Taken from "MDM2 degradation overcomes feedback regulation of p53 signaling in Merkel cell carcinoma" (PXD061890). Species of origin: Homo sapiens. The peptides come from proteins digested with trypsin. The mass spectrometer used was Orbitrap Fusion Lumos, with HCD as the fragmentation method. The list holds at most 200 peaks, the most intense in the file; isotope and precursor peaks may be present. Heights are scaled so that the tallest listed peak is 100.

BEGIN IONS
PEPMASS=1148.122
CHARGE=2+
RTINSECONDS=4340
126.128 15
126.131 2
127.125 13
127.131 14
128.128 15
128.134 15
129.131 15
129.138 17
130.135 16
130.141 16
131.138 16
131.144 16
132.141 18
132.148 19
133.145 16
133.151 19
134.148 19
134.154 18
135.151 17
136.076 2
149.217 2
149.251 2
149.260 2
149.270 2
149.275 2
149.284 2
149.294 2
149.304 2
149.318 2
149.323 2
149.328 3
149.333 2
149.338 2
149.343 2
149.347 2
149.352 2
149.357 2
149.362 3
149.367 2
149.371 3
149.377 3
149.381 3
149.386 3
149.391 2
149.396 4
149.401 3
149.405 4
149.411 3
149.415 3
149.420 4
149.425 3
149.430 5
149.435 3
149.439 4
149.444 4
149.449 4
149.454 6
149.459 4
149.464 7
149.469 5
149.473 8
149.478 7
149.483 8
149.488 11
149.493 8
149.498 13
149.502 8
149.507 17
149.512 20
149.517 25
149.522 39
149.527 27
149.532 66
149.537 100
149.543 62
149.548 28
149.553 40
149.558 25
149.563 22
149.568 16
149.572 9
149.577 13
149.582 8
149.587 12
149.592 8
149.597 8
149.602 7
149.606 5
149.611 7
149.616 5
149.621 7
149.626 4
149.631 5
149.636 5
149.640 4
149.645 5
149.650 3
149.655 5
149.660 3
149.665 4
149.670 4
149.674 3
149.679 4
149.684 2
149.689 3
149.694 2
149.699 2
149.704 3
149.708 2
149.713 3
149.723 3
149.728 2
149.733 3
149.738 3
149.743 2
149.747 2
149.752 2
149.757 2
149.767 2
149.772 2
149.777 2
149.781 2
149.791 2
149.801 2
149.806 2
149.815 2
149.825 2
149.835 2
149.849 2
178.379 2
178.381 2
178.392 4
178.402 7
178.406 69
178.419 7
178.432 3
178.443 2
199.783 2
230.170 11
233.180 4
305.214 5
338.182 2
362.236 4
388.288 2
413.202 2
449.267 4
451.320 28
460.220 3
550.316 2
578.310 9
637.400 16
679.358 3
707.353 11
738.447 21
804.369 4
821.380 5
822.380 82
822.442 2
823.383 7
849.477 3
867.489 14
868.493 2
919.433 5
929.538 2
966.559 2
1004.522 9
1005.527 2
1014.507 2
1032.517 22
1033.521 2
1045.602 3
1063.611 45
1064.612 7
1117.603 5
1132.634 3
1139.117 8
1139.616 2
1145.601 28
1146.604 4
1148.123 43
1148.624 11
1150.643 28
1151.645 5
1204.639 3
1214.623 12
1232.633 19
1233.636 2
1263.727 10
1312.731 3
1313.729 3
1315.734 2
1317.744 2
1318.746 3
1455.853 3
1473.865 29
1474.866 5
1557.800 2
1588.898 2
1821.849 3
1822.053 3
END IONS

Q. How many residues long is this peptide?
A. Residue count: 15.

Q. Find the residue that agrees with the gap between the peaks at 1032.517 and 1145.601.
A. Observed difference: 113.084. Matching residue: leucine or isoleucine (L/I). Residue mass: 113.084.

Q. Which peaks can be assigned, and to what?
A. 126.128: tag reporter; 126.131: tag reporter; 127.125: tag reporter; 127.131: tag reporter; 128.128: tag reporter; 128.134: tag reporter; 129.131: tag reporter; 129.138: tag reporter; 130.135: tag reporter; 130.141: tag reporter; 131.138: tag reporter; 131.144: tag reporter; 132.141: tag reporter; 132.148: tag reporter; 133.145: tag reporter; 133.151: tag reporter; 134.148: tag reporter; 134.154: tag reporter; 135.151: tag reporter; 305.214: intact tag; 362.236: b1; 413.202: SPVE internal; 449.267: b2; 451.320: y1; 550.316: a3; 578.310: b3; 637.400: y2; 679.358: a4; 707.353: b4; 738.447: y3; 804.369: b5-H2O; 822.380: b5; 823.383: b5 iso1; 849.477: y4-H2O; 867.489: y4; 868.493: y4 iso1; 919.433: b6; 966.559: y5; 1004.522: a7; 1005.527: a7 iso1; 1014.507: b7-H2O; 1032.517: b7; 1033.521: b7 iso1; 1045.602: y6-H2O; 1063.611: y6; 1064.612: y6 iso1; 1117.603: a8; 1132.634: y7-H2O; 1139.117: precursor-H2O 2+; 1139.616: precursor-H2O 2+ iso1; 1145.601: b8; 1146.604: b8 iso1; 1148.123: precursor 2+; 1148.624: precursor 2+ iso1; 1150.643: y7; 1151.645: y7 iso1; 1204.639: a9; 1214.623: b9-H2O; 1232.633: b9; 1233.636: b9 iso1; 1263.727: y8; 1455.853: y10-H2O; 1473.865: y10; 1474.866: y10 iso1; 1557.800: b12; 1588.898: y11

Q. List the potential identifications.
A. [TMTpro]-GSEEDPLLSPVETWK[TMTpro]
Assignment confidence: near certain
Also possible: none

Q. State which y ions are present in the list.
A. y1, y2, y3, y4, y5, y6, y7, y8, y10 and y11.